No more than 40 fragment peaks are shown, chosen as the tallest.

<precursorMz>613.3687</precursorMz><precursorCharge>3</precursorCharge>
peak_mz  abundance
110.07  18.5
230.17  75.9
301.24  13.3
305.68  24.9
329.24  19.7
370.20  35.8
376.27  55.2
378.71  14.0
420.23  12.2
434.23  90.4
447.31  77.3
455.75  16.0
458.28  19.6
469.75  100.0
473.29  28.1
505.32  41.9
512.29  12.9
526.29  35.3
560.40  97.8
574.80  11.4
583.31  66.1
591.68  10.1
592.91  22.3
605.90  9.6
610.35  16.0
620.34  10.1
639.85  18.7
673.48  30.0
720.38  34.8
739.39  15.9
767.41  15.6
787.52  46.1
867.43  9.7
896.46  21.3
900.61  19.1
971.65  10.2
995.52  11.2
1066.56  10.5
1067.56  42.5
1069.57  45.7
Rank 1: DK(+229.16)HEQALNILAK(+229.16) [95%]
Modifications: a TMT 6/10/11-plex tag on K2 and a TMT 6/10/11-plex tag on K12
Formula: C76[13C]8H142N20[15N]2O23
Bond coverage: 10 of 11
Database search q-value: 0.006
From protein: Major facilitator superfamily (MFS) profile domain-containing protein (CTHT_0057310, G0SCI1)
Precursor neutral mass: 1837.084 Da
Fragment ions: y1 at 376.27; y2 at 447.31; y3 at 560.40; y4 at 673.48; y5 at 787.52; y6 at 900.61; y7 at 971.65; b2 at 473.29; b3 at 610.35; b3++ at 305.68; b4 at 739.39; b4++ at 370.20; b5++ at 434.23; b6++ at 469.75; b7++ at 526.29; b8++ at 583.31; b9++ at 639.85; b8-NH3++ at 574.80; immonium H at 110.07; intact tag at 230.17

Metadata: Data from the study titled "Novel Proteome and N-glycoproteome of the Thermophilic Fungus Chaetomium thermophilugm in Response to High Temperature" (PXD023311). Organism(s): Thermochaetoides thermophila. Recorded for this sample: strain: CGMCC 3.17990; material: mycelium; medium: CCM medium; time: 3 days growth; temperature: 30, 50 and 55 °C mixed in one TMT set; fraction: 5. The sample was digested using trypsin. The peptide ions were fragmented by HCD; the mass spectrometer was Q Exactive Plus.